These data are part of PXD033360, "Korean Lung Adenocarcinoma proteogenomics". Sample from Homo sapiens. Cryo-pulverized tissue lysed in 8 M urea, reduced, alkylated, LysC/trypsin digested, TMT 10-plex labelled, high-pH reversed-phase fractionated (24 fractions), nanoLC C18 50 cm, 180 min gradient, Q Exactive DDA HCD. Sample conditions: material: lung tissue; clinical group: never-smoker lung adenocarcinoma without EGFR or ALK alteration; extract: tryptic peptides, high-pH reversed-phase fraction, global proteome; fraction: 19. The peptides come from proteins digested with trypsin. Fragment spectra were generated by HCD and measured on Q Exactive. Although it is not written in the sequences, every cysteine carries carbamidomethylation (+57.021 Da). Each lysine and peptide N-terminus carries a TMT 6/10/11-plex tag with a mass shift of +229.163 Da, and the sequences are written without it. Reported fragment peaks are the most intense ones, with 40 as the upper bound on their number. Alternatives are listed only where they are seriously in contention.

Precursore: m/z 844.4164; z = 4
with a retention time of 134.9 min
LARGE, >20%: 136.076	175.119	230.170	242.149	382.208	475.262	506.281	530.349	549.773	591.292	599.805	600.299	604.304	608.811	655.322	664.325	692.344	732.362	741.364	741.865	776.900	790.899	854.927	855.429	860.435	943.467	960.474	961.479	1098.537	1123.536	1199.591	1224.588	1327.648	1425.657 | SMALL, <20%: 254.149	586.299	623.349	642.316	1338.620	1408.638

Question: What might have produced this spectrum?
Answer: FEGEPATHTQPGVQLQSNTYDLQESNVR
Assignment confidence: secure

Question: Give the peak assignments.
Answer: 175.119 = y1; 475.262 = y4; 604.304 = y5; 732.362 = y6; 960.474 = y8; 1123.536 = y9; 1224.588 = y10; 1338.620 = y11; 1425.657 = y12; 506.281 = b2; 692.344 = b4; 860.435 = b6; 961.479 = b7; 1098.537 = b8; 549.773 = b8 2+; 1199.591 = b9; 600.299 = b9 2+; 1327.648 = b10; 664.325 = b10 2+; 741.364 = b12 2+; 790.899 = b13 2+; 854.927 = b14 2+; 586.299 = y5-H2O; 1408.638 = y12-NH3; 943.467 = b7-H2O; 591.292 = b9-H2O 2+; 655.322 = b10-H2O 2+; 242.149 = int(QL); 254.149 = int(PGV); 382.208 = int(QPGV); 623.349 = int(PGVQLQ); 136.076 = immonium Y; 230.170 = whole tag; 741.865 = b12 2+ isotope; 855.429 = b14 2+ isotope

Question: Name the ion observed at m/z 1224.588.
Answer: At m/z 1224.588: y10, corresponding to the last 10 residues (TYDLQESNVR), charge 1+.

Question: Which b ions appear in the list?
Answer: b2, b4, b6, b7, b8, b9, b10, b12, b13 and b14.

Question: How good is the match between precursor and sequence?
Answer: The error is -0.4 ppm, given a calculated m/z of 844.4167.

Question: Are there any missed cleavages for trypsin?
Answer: None present.